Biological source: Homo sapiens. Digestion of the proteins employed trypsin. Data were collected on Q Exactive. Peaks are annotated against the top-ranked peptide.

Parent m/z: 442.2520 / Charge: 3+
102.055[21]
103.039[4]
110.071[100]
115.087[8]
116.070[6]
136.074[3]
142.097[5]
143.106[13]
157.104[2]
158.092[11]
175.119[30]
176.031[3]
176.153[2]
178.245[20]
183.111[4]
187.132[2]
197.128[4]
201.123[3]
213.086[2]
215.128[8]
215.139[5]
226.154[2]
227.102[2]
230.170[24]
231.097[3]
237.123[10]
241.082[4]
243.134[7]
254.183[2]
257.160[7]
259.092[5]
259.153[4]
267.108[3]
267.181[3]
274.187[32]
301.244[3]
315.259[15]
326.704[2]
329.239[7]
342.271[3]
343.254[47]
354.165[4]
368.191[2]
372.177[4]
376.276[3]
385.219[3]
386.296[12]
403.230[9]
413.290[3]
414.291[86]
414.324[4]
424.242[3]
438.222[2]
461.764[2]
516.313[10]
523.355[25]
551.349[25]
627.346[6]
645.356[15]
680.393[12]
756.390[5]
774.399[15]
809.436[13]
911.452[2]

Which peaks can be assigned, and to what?
175.12 -> y1+ +R | 274.19 -> y2+ +V | 403.23 -> y3+ +E | 516.31 -> y4+ +L | 645.36 -> y5+ +E | 774.40 -> y6+ +E | 911.45 -> y7+ +H | 343.25 -> b1+ +(tmt)-L | 414.29 -> b2+ +A | 551.35 -> b3+ +H | 680.39 -> b4+ +E | 809.44 -> b5+ +E | 461.76 -> b6++ +L | 158.09 -> y1-NH3+ | 257.16 -> y2-NH3+ | 385.22 -> y3-H2O+ | 627.35 -> y5-H2O+ | 756.39 -> y6-H2O+ | 315.26 -> a1+ | 386.30 -> a2+ | 523.36 -> a3+ | 215.14 -> internal EL-CO | 231.10 -> internal EE-CO | 241.08 -> internal EE-H2O | 243.13 -> internal EL | 259.09 -> internal EE | 267.11 -> internal HE | 354.17 -> internal EEL-H2O | 372.18 -> internal EEL | 102.06 -> immonium E | 110.07 -> immonium H | 230.17 -> intact tag

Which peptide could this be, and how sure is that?
(tmt)-LAHEELEVR, 0.99

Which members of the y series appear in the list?
y1, y2, y3, y4, y5, y6 and y7.

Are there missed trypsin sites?
No missed cleavages.

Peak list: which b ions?
b1, b2, b3, b4, b5 and b6.

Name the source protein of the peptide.
Unconventional myosin-Vb (MYO5B, Q9ULV0), residues 1249 to 1257.